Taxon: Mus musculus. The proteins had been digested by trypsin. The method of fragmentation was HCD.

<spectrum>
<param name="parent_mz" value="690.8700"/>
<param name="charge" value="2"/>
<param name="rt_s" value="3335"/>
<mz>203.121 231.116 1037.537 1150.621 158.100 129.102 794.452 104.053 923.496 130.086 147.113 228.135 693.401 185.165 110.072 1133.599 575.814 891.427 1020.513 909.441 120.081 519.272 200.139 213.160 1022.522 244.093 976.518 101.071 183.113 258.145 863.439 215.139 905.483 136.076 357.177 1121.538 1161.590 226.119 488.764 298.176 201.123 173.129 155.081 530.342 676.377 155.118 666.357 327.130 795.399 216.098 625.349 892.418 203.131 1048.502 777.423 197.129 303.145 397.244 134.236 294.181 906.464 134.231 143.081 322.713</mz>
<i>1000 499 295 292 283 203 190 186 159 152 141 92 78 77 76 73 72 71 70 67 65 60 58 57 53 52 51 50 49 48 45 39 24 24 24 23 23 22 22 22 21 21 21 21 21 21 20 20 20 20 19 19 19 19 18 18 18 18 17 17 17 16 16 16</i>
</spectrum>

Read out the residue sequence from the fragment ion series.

With a charge of 2+, the precursor at m/z 690.8700 amounts to 1379.725 Da as a neutral molecule.

y series, reading in from the C-terminus, initial value water plus a proton (19.018):
y1 147.113: +128.095 = K
y ion 530.342: +383.229 = a stretch that the mass alone does not identify
y ion 693.401: +163.059 = Y
y ion 794.452: +101.051 = T
y ion 923.496: +129.044 = E
y ion 1037.537: +114.041 = N
y ion 1150.621: +113.084 = L/I
Whole peptide (MH+) minus the last y ion: 230.11 = maybe M + V; order not shown

Stepping through the b ions from the N-terminus, beginning from a proton (1.007):
b2 231.116: +230.109 = maybe E + T, or M + V; order not shown
b ion 1121.538: +890.422 = a stretch that the mass alone does not identify
Delta (MH+ - H2O - last b): 241.18 = maybe K + L/I; order not shown

Between the cleavages of b 1121.538 and y 530.342, by the precursor mass: 270.14 = maybe N + R; order not shown
Between the cleavages of b 1121.538 and y 147.113, by the precursor mass: 113.09 = L/I

Putting the steps together: <gap 230.109>LNETY<gap 270.14>LK. This is not a full sequence. Mass does not tell L from I, so L stands for either.

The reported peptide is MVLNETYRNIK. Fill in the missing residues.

Gap 230.109 -> MV (230.109)
Gap 270.14 -> RN (270.144)
Calculated mass 1379.723 Da; observed 1379.725 Da.

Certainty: very strong, 99%
Annotation:
- y1, 147.113
- y4, 530.342
- y5, 693.401
- y6, 794.452
- y7, 923.496
- y8, 1037.537
- y8 2+, 519.272
- y9, 1150.621
- y9 2+, 575.814
- y10 2+, 625.349
- b2, 231.116
- b9, 1121.538
- y1-H2O, 129.102
- y1-NH3, 130.086
- y5-NH3, 676.377
- y6-NH3, 777.423
- y7-H2O, 905.483
- y7-NH3, 906.464
- y8-NH3, 1020.513
- y9-NH3, 1133.599
- a2, 203.121
- int VL-CO, 185.165
- int LN-CO, 200.139
- int VL, 213.160
- int NE-CO, 216.098
- int LN, 228.135
- int NE, 244.093
- int LNE, 357.177
- imm. M, 104.053
- imm. Y, 136.076